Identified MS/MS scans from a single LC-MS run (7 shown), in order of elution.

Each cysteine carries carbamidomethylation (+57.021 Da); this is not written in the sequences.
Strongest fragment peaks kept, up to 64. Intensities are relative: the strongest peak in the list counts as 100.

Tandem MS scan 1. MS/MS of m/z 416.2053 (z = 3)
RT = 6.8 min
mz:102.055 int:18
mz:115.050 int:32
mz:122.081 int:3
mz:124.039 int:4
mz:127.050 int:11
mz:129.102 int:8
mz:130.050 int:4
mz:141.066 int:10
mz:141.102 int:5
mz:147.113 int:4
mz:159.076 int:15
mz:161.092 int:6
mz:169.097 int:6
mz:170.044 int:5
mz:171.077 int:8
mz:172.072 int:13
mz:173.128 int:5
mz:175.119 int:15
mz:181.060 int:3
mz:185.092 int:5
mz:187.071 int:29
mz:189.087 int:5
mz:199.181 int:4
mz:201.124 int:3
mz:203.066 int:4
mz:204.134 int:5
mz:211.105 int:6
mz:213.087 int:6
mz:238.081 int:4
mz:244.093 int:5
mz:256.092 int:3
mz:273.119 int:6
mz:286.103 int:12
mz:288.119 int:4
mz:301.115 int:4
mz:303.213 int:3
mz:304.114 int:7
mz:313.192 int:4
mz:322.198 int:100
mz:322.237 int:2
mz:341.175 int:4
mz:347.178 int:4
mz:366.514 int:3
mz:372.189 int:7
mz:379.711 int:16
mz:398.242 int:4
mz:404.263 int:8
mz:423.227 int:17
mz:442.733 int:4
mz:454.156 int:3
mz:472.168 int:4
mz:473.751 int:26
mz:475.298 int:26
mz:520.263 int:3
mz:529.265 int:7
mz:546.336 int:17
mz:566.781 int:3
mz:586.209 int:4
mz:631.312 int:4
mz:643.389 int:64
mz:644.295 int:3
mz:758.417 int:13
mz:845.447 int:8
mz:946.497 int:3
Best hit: GGGETSDPAATKR
Confidence: very high, 99%
Theoretical neutral mass: 1245.5949 Da
Share of listed intensity explained: 81%
Protein's organism: Marchantia polymorpha
Precursor neutral mass: 1245.594 Da
Order taken from the database: none
Fragment matches:
y1: 175.119
y2: 303.213
y3: 404.263
y4: 475.298
y5: 546.336
y6: 643.389
y6^2: 322.198
y7: 758.417
y7^2: 379.711
y8: 845.447
y8^2: 423.227
y9: 946.497
y9^2: 473.751
y11^2: 566.781
b2: 115.050
b3: 172.072
b4: 301.115
y6-18^2: 313.192
y10-18^2: 529.265
b7-18: 586.209
a4: 273.119
int PA-28: 141.102
int GE-28: 159.076
int TS-28: 161.092
int PA: 169.097
int TS-18: 171.077
int DP-28: 185.092
int GE: 187.071
int TS: 189.087
int SD: 203.066
int DP: 213.087
int GGE: 244.093
int TSD-18: 286.103
int GET: 288.119
int TSD: 304.114
immonium E: 102.055

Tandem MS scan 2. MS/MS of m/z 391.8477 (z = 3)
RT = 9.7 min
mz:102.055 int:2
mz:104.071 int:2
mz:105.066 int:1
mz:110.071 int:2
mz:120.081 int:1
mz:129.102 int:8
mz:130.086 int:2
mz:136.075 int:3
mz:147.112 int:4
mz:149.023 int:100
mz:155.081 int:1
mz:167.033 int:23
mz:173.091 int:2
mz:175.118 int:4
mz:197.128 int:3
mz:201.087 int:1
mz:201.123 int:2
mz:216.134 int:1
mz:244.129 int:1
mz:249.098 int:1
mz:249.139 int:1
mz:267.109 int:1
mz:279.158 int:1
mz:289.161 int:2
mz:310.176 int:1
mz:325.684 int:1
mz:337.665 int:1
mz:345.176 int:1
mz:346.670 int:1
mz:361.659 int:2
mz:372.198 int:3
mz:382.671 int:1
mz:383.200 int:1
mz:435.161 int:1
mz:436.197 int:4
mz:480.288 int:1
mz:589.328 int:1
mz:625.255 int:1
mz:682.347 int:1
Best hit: EHEGATIM[Oxidation]NR
Confidence: high, 90%
Theoretical neutral mass: 1172.5244 Da
Share of listed intensity explained: 11%
Precursor neutral mass: 1172.521 Da
Order taken from the database: E1-H2, E3-T6
Fragment matches:
y1: 175.118
y2: 289.161
y3: 436.197
b2: 267.109
b6: 625.255
y3-64: 372.198
b2-18: 249.098
b4-18: 435.161
a1: 102.055
immonium H: 110.071

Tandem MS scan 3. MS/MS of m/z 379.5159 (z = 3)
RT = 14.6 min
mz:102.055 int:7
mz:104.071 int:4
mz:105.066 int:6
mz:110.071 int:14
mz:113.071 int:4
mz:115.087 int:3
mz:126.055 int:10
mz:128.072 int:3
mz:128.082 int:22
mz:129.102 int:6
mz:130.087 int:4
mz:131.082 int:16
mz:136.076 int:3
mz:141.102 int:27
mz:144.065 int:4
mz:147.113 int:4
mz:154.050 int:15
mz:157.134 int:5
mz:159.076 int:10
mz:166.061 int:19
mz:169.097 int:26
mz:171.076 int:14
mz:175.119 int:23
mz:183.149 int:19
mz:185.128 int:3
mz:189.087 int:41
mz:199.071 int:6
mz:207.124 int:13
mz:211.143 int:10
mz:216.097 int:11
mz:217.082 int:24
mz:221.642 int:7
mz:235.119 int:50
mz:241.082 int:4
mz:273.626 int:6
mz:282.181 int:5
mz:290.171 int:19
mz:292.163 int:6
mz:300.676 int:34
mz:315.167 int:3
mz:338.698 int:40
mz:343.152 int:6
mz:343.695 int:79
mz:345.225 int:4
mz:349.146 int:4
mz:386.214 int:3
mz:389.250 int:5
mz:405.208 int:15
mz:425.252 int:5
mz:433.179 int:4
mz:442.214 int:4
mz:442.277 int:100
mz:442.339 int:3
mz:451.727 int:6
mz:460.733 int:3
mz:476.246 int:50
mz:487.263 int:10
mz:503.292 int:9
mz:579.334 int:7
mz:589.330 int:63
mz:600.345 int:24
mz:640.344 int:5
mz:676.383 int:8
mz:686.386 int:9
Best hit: SEEDPHPAVR
Confidence: very high, 99%
Theoretical neutral mass: 1135.5258 Da
Share of listed intensity explained: 32%
Precursor neutral mass: 1135.526 Da
Order taken from the database: S1-E2, E3-D4, A8-V9
Fragment matches:
y1: 175.119
y3: 345.225
y4: 442.277
y4^2: 221.642
y5: 579.334
y5^2: 290.171
y6: 676.383
y6^2: 338.698
y8^2: 460.733
b2: 217.082
y4-17: 425.252
y8-18^2: 451.727
b2-18: 199.071
a2: 189.087
immonium E: 102.055
immonium H: 110.071

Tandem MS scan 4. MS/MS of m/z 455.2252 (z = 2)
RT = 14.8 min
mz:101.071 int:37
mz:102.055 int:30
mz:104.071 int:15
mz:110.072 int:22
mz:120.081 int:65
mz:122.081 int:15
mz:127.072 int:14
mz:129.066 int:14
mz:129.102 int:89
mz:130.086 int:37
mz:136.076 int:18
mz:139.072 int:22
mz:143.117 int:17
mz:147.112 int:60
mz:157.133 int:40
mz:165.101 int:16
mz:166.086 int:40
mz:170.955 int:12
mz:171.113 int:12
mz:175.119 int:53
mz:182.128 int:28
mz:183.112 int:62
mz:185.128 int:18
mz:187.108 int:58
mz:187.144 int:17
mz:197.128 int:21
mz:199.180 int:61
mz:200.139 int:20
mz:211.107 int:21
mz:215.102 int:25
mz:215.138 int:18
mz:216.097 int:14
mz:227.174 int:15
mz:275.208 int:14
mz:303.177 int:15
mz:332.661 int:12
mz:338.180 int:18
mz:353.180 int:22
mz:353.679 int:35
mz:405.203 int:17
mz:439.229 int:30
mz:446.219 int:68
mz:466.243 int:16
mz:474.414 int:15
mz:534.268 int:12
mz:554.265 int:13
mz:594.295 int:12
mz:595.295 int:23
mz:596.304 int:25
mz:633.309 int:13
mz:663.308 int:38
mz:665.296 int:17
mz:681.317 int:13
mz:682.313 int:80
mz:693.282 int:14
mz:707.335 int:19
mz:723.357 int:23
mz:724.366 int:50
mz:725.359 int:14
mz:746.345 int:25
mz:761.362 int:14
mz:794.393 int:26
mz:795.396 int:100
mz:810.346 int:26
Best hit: QVNETYR
Confidence: high, 85%
Lower-ranked matches: something else (very low, 15%)
Theoretical neutral mass: 908.4352 Da
Share of listed intensity explained: 23%
Protein's organism: Marchantia polymorpha
Precursor neutral mass: 908.436 Da
Order taken from the database: Q1-V2, N3-E4
Fragment matches:
y1: 175.119
y2: 338.180
y3: 439.229
y5: 682.313
y5-17: 665.296
y5-18^2: 332.661
b2-17: 211.107
b5-18: 554.265
a1: 101.071
a2: 200.139
prec-18^2: 446.219
immonium E: 102.055
immonium Y: 136.076

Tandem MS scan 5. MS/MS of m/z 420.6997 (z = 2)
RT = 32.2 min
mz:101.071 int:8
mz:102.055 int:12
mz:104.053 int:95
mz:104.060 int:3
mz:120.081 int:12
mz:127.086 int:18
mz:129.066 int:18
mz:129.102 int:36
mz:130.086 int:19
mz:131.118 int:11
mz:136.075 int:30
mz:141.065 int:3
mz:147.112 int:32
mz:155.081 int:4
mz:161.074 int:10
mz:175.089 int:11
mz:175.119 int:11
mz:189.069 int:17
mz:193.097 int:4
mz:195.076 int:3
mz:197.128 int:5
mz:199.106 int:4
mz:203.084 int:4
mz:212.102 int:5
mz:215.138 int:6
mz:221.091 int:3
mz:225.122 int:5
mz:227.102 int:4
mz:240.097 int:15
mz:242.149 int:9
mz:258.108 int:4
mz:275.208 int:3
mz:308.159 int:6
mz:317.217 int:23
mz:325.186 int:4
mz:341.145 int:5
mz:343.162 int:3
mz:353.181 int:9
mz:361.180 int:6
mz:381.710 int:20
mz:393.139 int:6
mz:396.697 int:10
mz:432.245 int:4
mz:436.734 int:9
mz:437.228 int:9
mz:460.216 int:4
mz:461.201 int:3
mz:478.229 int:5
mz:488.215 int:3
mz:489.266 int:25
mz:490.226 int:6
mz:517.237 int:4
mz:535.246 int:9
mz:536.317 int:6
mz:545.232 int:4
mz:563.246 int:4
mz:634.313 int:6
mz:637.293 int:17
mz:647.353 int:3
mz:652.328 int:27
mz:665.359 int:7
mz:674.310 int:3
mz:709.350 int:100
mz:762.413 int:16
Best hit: MGYGDGIK
Confidence: very high, 99%
Theoretical neutral mass: 839.3847 Da
Share of listed intensity explained: 56%
Protein's organism: Marchantia polymorpha
Precursor neutral mass: 839.385 Da
Order taken from the database: G6-I7
Fragment matches:
y1: 147.112
y3: 317.217
y4: 432.245
y5: 489.266
y6: 652.328
y7: 709.350
b2: 189.069
y1-18: 129.102
y1-17: 130.086
y6-18: 634.313
a2: 161.074
int GY-28: 193.097
int GY: 221.091
int GDGI: 343.162
int GYGD: 393.139
immonium M: 104.053
immonium Y: 136.075

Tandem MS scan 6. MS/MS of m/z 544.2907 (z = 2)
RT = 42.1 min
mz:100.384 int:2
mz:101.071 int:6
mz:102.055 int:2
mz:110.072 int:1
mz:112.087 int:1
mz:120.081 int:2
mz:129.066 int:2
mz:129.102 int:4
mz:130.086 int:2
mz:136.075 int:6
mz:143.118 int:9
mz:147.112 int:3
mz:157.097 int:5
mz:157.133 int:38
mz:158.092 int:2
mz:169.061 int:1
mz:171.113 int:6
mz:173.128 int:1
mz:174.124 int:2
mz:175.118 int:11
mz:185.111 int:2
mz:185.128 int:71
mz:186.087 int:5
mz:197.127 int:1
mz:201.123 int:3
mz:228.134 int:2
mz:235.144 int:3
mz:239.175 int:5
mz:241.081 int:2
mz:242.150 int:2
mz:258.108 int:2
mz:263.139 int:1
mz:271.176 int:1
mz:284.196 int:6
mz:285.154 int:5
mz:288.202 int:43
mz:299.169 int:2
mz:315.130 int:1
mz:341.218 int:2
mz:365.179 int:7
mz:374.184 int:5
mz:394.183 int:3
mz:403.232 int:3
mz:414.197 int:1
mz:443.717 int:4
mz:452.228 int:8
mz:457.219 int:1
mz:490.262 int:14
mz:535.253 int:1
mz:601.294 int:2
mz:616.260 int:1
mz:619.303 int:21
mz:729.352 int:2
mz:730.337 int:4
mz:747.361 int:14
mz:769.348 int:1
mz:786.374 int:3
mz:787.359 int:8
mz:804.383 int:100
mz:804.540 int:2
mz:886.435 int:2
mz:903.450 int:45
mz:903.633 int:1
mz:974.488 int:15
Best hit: LAVGQESDLR
Confidence: very high, 99%
Theoretical neutral mass: 1086.5669 Da
Share of listed intensity explained: 90%
Protein's organism: Marchantia polymorpha
Precursor neutral mass: 1086.567 Da
Order taken from the database: none
Fragment matches:
y1: 175.118
y2: 288.202
y3: 403.232
y4: 490.262
y5: 619.303
y6: 747.361
y6^2: 374.184
y7: 804.383
y8: 903.450
y8^2: 452.228
y9: 974.488
b2: 185.128
b3: 284.196
b4: 341.218
y1-17: 158.092
y2-17: 271.176
y5-18: 601.294
y6-18: 729.352
y6-17: 730.337
y6-18^2: 365.179
y7-18: 786.374
y7-17: 787.359
y7-17^2: 394.183
y8-17^2: 443.717
a2: 157.133
int VG-28: 129.102
int AV-28: 143.118
int VG: 157.097
int AV: 171.113
int GQ: 186.087
int AVG: 228.134
int QE: 258.108
int VGQ: 285.154
int GQE: 315.130
int VGQE: 414.197
immonium Q: 101.071
immonium E: 102.055
immonium R-17: 112.087

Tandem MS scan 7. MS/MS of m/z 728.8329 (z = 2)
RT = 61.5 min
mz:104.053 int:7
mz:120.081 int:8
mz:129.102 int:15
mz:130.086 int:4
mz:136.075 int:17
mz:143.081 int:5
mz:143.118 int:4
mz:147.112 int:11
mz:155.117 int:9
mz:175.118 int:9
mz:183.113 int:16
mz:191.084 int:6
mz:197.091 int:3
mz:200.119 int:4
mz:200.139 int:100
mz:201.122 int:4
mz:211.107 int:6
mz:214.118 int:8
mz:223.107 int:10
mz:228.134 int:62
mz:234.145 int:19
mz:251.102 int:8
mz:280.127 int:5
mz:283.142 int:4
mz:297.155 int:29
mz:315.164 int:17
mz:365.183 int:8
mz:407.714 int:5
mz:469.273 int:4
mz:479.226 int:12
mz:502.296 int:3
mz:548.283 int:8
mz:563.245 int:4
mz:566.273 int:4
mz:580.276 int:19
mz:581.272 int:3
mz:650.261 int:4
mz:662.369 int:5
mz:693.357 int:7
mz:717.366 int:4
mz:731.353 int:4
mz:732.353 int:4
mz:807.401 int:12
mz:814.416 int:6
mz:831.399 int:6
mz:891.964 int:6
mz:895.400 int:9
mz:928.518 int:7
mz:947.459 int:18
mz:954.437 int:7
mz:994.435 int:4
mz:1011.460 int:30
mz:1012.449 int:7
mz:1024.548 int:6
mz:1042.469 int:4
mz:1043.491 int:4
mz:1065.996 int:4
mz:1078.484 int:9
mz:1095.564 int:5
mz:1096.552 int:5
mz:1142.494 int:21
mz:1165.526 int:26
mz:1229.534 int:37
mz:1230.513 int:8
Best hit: NLSMGM[Oxidation]NLTNMSK
Confidence: very high, 99%
Theoretical neutral mass: 1455.6520 Da
Share of listed intensity explained: 68%
Protein's organism: Marchantia polymorpha
Precursor neutral mass: 1455.651 Da
Order taken from the database: N1-L2
Fragment matches:
y1: 147.112
y2: 234.145
y3: 365.183
y4: 479.226
y5: 580.276
y6: 693.357
y7: 807.401
y8: 954.437
y9: 1011.460
y10: 1142.494
y11: 1229.534
b2: 228.134
b3: 315.164
b6: 650.261
y1-18: 129.102
y1-17: 130.086
y5-17: 563.245
y9-64: 947.459
y9-17: 994.435
y11-64: 1165.526
b2-17: 211.107
b3-18: 297.155
a2: 200.139
int LS-18: 183.113
int LS: 201.122
immonium M: 104.053

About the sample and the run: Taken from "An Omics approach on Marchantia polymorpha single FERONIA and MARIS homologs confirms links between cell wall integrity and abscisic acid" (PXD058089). Derived from Marchantia polymorpha. The digesting enzyme was trypsin. Acquired on Q Exactive Plus with HCD.